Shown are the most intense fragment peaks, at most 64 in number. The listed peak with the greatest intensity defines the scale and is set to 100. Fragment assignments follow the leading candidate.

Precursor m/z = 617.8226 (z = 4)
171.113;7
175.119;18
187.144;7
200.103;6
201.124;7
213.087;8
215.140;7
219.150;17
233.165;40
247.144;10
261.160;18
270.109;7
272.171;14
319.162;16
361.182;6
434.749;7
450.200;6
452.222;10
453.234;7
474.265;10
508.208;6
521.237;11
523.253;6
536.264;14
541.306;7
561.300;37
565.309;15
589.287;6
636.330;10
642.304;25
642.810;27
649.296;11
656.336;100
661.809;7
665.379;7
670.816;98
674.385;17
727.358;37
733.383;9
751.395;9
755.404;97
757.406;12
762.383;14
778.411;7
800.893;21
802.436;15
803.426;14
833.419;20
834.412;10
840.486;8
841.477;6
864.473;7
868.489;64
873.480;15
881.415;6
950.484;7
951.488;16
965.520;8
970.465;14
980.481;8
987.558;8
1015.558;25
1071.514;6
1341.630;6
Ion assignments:
* 656.336 = b6
* 670.816 = y13++
* 755.404 = b7
* 868.489 = b8
* 233.165 = internal-IF-CO
* 727.358 = y14++
* 642.810 = y12++ M+1
* 642.304 = y12++
* 1015.558 = b9
* 800.893 = y15++
* 833.419 = y8
* 261.160 = internal-IF
* 319.162 = y3
* 970.465 = y9
* 536.264 = y10++
* 762.383 = y7
* 521.237 = y5
* 649.296 = y6
* 965.520 = b18-H2O++
* 213.087 = internal-PD
* 987.558 = a9
* 171.113 = internal-IG
* 434.749 = b8++
* 270.109 = internal-GPD
* 661.809 = y13-H2O++
* 541.306 = b5
* 200.103 = internal-QA
* 1071.514 = y10
* 450.200 = y4
Top hit: RLAAEDVIFIGPDTHAIQAMGDK - 0.99
Mods: none
Molecular formula: C108H174N30O34S
Monoisotopic mass: 2467.2529 Da
Mass error: +3.4 ppm
Cleavages seen: 15 of 22
Source protein: Propionyl-CoA carboxylase alpha chain, mitochondrial (PCCA, A0A3Q1LYL5)
Likely interfering peptide: FVEFFGPGVAQLSIADR (3+, m/z 618.33): y1 175.119, b2 247.144, y3 361.182, y4 474.265, b4 523.253, y5 561.300, y6 674.385, y7 802.436, y8 873.480, b8 881.415, b9 980.481

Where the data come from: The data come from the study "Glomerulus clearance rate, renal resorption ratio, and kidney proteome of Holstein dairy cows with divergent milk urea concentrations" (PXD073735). The sample material stems from Bos taurus. Conditions of this sample: strain: German Holstein; material: kidney cortex and medulla; medium: total mixed ration, 15% crude protein. Cleavage enzyme: trypsin. Spectra were acquired on Q Exactive HF.